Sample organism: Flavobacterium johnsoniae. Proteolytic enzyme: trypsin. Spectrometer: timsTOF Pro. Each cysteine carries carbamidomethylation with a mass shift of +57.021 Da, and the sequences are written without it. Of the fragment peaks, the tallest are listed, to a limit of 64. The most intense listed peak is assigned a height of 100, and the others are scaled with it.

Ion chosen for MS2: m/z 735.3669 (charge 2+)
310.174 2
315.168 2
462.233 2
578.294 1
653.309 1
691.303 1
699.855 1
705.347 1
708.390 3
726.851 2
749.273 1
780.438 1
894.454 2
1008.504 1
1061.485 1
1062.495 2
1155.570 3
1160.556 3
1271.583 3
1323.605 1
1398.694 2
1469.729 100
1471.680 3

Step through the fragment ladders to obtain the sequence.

Precursor m/z = 735.3669, charge = 2+, neutral mass = 1468.719 Da.

For the y series, read from the C-terminus and start from water plus a proton (19.018):
y2 310.174: +291.156 = possibly K + Y (order not shown)
y(n) 708.390: +398.216 = a gap of unknown composition
y(n) 894.454: +186.064 = possibly W, or A + D, or E + G (order not shown)
y(n) 1008.504: +114.050 = N
y(n) 1155.570: +147.066 = F
y(n) 1398.694: +243.124 = possibly D + K, or R + S (order not shown)
From the last y ion up to MH+: 71.03 = A

b ladder, starting at 1.007 for a proton, read from the N-terminus:
b(n) 315.168: +314.161 = possibly K + W (order not shown)
b(n) 462.233: +147.065 = F
b(n) 691.303: +229.070 = possibly D + N (order not shown)
b(n) 1061.485: +370.182 = a gap of unknown composition
b(n) 1160.556: +99.071 = V
b(n) 1323.605: +163.049 = Y
How far from the last b ion to MH+ minus water? 128.11 = K

Across the two ladders, b 691.303 to the complement of y 894.454: 115.02 = D
Across the two ladders, b 691.303 to the complement of y 708.390: 71.04 = A
Across the two ladders, b 1061.485 to the complement of y 708.390: 299.14 = a gap of unknown composition

Partial sequence: A(243.124 Da)FNDA(299.14 Da)VYK.

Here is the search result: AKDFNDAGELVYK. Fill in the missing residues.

Gap 243.124 -> KD (243.122)
Gap 299.14 -> GEL (299.148)
Whole peptide: calculated 1468.720 Da, measured 1468.719.

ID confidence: 0.99
Assigned peaks:
- y2, 310.174
- b3, 315.168
- b4, 462.233
- y10^2+, 578.294
- b12-H2O^2+, 653.309
- b6, 691.303
- y12^2+, 699.855
- y6, 708.390
- prec-NH3^2+, 726.851
- y8, 894.454
- y9, 1008.504
- b10, 1061.485
- y10, 1155.570
- b11, 1160.556
- b12, 1323.605
- y12, 1398.694
- prec, 1469.729